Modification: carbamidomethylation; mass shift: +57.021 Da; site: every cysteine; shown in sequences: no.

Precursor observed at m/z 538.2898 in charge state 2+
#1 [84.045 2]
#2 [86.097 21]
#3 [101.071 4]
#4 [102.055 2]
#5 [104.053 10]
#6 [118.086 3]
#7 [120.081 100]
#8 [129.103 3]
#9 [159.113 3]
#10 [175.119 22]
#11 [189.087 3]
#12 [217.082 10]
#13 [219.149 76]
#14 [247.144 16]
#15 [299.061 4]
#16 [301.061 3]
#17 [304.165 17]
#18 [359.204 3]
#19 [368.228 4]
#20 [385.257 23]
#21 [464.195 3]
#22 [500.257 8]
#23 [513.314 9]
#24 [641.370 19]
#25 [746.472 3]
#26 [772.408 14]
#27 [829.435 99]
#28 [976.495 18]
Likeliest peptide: VFGMQQPIR (almost certain, 99%)
Formula: C48H78N14O12S
Calculated monoisotopic mass: 1074.5644 Da
Matched intensity: 91%
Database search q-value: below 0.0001
Neutral mass: 1074.565 Da
Peaks accounted for: 84.05 imm Q-NH3; 86.10 imm L/I; 101.07 imm Q; 104.05 imm M; 120.08 imm F; 175.12 y1; 219.15 a2; 247.14 b2; 304.17 b3; 368.23 y3-NH3; 385.26 y3; 464.20 int FGMQ; 513.31 y4; 641.37 y5; 772.41 y6; 829.44 y7; 976.50 y8

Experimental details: organism=Microbacterium sp. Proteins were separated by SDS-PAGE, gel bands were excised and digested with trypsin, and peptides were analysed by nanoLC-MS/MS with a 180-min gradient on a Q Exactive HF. Sample conditions: strain: HG3. Proteolysis: trypsin. Measurements were performed with Q Exactive HF as the instrument.